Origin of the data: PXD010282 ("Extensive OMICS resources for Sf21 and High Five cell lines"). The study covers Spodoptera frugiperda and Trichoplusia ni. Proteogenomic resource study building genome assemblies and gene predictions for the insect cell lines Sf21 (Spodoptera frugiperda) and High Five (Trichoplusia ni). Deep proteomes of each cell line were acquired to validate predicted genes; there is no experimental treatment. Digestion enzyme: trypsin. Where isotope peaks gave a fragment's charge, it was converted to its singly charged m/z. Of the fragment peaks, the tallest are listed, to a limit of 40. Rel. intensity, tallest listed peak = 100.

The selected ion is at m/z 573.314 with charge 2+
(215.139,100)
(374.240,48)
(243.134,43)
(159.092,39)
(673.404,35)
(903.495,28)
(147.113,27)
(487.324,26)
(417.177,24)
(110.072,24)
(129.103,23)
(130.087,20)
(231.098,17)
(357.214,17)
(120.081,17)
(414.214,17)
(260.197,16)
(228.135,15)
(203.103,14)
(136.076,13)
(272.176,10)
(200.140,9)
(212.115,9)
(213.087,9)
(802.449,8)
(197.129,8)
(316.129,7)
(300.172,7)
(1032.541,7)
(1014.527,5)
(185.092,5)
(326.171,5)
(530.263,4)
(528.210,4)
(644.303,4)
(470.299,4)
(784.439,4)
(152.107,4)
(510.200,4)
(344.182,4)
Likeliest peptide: LETEWINLK
Probability correct: 0.99
Other candidates: -
PTMs: none; Elemental formula: C53H84N12O16; Calculated mass: 1144.6128 Da; Cleavages seen: 8 of 8; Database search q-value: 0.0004; Order taken from the database: none
Peak annotations: 129.103 is y1-H2O, 130.087 is y1-NH3, 147.113 is y1, 159.092 is immonium W, 200.140 is internal IN-CO, 203.103 is internal ET-CO, 213.087 is internal ET-H2O, 215.139 is a2, 228.135 is internal IN, 231.098 is internal ET, 243.134 is b2, 260.197 is y2, 272.176 is internal WI-CO, 300.172 is internal WI, 316.129 is internal EW, 326.171 is b3-H2O, 344.182 is b3, 357.214 is y3-NH3, 374.240 is y3, 414.214 is internal WIN, 417.177 is internal TEW, 470.299 is y4-NH3, 487.324 is y4, 530.263 is internal TEWI, 673.404 is y5, 784.439 is y6-H2O, 802.449 is y6, 903.495 is y7, 1014.527 is y8-H2O, 1032.541 is y8